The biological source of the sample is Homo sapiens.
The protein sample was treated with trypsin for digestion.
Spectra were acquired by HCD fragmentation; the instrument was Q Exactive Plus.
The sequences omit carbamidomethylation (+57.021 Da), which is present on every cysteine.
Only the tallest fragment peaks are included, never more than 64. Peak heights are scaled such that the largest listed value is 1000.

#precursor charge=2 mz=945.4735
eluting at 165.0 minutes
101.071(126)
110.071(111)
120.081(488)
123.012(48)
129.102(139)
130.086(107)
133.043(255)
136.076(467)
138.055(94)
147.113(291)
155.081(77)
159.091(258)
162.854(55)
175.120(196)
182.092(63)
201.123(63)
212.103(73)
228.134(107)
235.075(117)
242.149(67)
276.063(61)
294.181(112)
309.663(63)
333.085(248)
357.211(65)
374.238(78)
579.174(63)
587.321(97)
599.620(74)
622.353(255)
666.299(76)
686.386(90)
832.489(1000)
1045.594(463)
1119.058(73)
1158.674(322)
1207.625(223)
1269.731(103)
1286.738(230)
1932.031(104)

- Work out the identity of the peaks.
  y1 +K	147.113
y3 +QV	374.238
y5 +TF	622.353
y7 +PI	832.489
y9 +NV	1045.594
y10 +I	1158.674
y11 +Q	1286.738
b3 +GDC	333.085
y1-18	129.102
y1-17	130.086
y3-17	357.211
internal-VQ	228.134
internal-QI	242.149
internal-DC	276.063
internal-PITFQV	686.386
imm. Q	101.071
imm. F	120.081
imm. C(cam)	133.043

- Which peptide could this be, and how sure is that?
  GDCDGVQINVPITFQVK
Chance of being right: 99%

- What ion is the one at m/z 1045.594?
  m/z 1045.594 is y9: the last 9 residues (NVPITFQVK), charge 1+.